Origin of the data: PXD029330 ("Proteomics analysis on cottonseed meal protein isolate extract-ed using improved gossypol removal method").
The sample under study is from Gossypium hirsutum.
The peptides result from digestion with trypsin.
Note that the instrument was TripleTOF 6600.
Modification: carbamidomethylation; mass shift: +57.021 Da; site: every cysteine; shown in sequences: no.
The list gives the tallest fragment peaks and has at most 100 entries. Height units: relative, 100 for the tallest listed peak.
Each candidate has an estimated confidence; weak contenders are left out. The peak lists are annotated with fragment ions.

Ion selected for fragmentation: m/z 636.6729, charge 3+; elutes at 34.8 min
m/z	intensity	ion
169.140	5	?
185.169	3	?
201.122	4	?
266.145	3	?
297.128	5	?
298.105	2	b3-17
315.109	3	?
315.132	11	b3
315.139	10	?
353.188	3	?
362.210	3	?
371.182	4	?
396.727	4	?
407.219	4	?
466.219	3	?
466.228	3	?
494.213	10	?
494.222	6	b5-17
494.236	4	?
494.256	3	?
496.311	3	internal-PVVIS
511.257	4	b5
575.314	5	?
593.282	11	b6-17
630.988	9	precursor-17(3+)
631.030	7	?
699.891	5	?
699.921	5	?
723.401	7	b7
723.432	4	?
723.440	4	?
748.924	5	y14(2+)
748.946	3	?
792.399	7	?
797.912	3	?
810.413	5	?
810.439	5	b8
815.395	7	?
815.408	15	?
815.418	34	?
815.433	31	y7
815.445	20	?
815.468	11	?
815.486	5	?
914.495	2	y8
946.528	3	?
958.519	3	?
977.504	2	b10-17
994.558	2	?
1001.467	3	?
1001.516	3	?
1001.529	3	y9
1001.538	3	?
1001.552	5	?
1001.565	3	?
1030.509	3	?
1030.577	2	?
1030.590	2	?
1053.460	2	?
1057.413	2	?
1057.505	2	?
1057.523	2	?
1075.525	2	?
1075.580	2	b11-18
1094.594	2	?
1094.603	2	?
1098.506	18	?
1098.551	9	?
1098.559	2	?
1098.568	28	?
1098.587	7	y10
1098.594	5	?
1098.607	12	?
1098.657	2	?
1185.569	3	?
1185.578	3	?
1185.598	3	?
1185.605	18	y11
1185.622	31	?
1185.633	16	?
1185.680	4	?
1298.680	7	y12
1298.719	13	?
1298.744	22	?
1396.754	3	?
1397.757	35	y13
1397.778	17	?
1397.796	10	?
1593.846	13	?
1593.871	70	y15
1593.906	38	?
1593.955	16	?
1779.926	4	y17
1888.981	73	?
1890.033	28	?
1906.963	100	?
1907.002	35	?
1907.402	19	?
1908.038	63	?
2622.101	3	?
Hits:
  QGEPVVISPSVPNEEAKK (99%)
Formula: C83H138N22O29; Theoretical neutral mass: 1907.0000 Da; Stretches of unproven order: G2-E3, P12-K18